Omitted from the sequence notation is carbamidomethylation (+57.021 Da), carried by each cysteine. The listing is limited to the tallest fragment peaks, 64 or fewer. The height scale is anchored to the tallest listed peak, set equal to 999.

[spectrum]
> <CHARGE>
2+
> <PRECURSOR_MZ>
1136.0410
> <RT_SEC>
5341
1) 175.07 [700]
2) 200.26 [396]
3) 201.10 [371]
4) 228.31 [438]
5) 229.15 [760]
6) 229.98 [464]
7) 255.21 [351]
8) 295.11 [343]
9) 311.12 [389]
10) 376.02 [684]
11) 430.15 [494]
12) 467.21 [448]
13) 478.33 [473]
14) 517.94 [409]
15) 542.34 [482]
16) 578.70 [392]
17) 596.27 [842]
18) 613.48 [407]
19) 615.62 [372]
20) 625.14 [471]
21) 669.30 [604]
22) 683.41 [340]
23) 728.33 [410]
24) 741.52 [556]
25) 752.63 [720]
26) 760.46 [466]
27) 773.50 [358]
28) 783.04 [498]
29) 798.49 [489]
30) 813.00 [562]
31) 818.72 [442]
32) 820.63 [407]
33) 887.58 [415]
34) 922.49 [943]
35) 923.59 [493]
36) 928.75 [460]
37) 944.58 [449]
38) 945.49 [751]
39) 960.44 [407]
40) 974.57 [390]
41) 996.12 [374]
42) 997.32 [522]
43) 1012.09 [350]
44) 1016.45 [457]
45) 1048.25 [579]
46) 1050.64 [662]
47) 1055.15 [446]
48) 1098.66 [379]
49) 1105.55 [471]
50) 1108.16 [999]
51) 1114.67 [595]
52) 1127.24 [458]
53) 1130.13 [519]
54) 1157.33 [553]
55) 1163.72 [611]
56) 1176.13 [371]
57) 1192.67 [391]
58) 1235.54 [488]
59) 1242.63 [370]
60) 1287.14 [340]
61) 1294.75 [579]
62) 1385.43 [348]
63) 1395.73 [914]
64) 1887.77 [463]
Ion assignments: y1 175.07; b2 229.15; b3 376.02; y3 467.21; y4 596.27; y6 752.63; y8 922.49; y8 13C 923.59; y9 1050.64; precursor-H2O++ 1127.24; y10 1163.72; y11 1294.75; y12 1395.73
Top candidate: NNFSGGADLTMLQGLGVEYER
Estimated confidence: very strong
Precursor mass error: +1.6 ppm | Share of listed intensity explained: 27% | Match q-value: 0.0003 | Observed mass: 2270.067 Da

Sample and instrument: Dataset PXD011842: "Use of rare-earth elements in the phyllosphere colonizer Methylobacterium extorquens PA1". The analysed material came from Methylorubrum extorquens PA1. The proteins underwent trypsin digestion. Setup: Orbitrap Fusion, HCD. The fragment scans are low resolution (about ±0.5 m/z).